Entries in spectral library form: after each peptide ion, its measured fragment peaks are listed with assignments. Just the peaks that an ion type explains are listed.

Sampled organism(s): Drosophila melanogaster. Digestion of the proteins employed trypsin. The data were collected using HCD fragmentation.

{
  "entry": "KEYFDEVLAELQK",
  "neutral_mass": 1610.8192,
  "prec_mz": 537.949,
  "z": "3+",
  "mz": [101.071, 102.056, 120.082, 129.103, 136.077, 147.113, 240.135, 257.161, 258.146, 275.172, 314.173, 388.258, 421.211, 517.304, 555.207, 568.279, 588.338, 665.291, 683.307, 701.422, 784.353, 794.336, 800.490, 812.351, 893.409, 911.416],
  "intensity": [132, 258, 403, 364, 403, 157, 212, 143, 292, 266, 215, 365, 103, 391, 104, 107, 1000, 103, 344, 928, 104, 106, 126, 791, 106, 352],
  "label": ["Imm-Q", "Imm-E", "Imm-F", "y1-H2O+", "Imm-Y", "y1+", "b2-H2O+", "y2-H2O+", "b2+", "y2+", "internal LAE", "y3+", "b3+", "y4+", "internal EYFD", "b4+", "y5+", "b5-H2O+", "b5+", "y6+", "a6+", "b6-H2O+", "y7+", "b6+", "b7-H2O+", "b7+"]
}
Probability: 0.99